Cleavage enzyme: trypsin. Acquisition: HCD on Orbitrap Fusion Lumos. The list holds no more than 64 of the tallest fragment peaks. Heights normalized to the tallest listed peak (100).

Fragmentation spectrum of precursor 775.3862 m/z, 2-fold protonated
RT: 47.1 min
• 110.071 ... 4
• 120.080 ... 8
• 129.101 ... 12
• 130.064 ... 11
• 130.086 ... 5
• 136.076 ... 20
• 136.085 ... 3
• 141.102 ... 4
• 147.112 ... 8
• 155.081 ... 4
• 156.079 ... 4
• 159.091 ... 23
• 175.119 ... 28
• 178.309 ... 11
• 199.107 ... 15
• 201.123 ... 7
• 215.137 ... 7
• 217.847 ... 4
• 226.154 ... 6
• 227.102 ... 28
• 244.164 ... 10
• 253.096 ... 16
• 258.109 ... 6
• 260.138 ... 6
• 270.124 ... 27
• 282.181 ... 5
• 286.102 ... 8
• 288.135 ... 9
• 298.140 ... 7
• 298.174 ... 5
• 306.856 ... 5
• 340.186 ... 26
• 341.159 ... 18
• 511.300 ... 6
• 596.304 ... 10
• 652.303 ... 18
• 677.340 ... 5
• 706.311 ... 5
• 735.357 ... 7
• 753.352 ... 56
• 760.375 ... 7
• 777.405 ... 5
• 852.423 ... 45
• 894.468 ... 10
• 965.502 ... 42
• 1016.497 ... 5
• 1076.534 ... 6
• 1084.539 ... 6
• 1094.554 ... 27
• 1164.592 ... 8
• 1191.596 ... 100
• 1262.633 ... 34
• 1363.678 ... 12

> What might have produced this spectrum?
WTAPELVTSFQDR (very strong)

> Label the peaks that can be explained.
120.080 -> Imm-F, 159.091 -> Imm-W, 175.119 -> y_1+, 199.107 -> int PE-CO, 201.123 -> int VT, 227.102 -> int PE, 260.138 -> a_2+, 270.124 -> b_2-H2O+, 288.135 -> b_2+, 298.140 -> int APE, 340.186 -> int PEL, 341.159 -> b_3-H2O+, 596.304 -> y_10++, 652.303 -> y_5+, 753.352 -> y_6+, 852.423 -> y_7+, 965.502 -> y_8+, 1076.534 -> y_9-H2O+, 1094.554 -> y_9+, 1191.596 -> y_10+, 1262.633 -> y_11+, 1363.678 -> y_12+

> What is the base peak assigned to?
The identity of the m/z 1191.596 peak is y_10+: the last 10 residues (PELVTSFQDR), charge 1+.

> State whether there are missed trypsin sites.
No missed sites.

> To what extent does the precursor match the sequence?
We calculate m/z 775.3859, so the error is +0.4 ppm.

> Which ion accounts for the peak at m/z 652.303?
mz=652.303; ion=y_5+; description=the last 5 residues (SFQDR), charge 1+